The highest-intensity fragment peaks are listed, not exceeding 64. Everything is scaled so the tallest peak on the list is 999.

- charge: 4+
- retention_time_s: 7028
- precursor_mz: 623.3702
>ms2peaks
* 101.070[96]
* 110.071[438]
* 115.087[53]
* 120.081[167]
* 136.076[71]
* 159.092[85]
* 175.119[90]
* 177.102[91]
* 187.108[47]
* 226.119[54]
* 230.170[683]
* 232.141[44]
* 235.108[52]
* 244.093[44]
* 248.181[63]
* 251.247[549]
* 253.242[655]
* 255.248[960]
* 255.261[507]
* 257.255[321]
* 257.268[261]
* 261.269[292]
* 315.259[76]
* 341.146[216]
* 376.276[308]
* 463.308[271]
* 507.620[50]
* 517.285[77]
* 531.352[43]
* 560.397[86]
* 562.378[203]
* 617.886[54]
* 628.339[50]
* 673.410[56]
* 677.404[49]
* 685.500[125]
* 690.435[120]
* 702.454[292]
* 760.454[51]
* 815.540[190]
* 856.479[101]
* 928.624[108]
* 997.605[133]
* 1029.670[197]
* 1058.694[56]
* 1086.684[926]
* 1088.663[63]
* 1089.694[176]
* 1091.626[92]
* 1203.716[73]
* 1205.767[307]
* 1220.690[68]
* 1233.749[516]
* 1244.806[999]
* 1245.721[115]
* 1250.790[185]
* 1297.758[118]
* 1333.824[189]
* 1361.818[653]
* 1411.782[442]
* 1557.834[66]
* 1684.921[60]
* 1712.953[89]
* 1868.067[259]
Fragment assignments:
ion	m/z
Q immonium	101.070
F immonium	120.081
tag ion	230.170
int. PQD	341.146
y1	376.276
y2	463.308
y3	562.378
y4-NH3	673.410
y4	690.435
b3	815.540
b4	928.624
b5	1029.670
a6	1058.694
b6	1086.684
a8	1333.824
b8	1361.818
b11-NH3	1684.921
Candidate: [+229.1629]-K[+229.1629]VELTGFQPQDVQVSK[+229.1629]
Confidence in the match: very strong, 99%
Could also be: none
PTMs: a TMT 6/10/11-plex tag on the N-terminus, a TMT 6/10/11-plex tag on K1 and a TMT 6/10/11-plex tag on K16
Theoretical neutral mass: 2489.4462 Da
Precursor error: +2.2 ppm
Cleavages seen: 9 of 15
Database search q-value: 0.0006
From protein: Ubiquinol-cytochrome c reductase core protein 2b (A0A3Q2DA38)
Order not shown by the fragments: K1-E3, F7-Q8, P9-V12

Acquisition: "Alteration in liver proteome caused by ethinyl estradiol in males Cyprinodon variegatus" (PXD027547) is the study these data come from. The sample under study is from Cyprinodon variegatus. Liver proteins extracted in urea/thiourea/CHAPS by sonication, acetone precipitated, trypsin digested, TMT10-plex labelled, pooled, high-pH reversed-phase fractionated into 8 fractions; nanoLC (EASY-nLC) ESI-MS/MS on LTQ Orbitrap Elite. Conditions of this sample: run type: fraction series; material: liver; sex: male; TMT mix: 5 ethinyl estradiol 100 ng/L pools and 5 solvent control (DMSO) pools; time: 7 days exposure. The protein sample was treated with trypsin for digestion. MS used: LTQ Orbitrap Elite.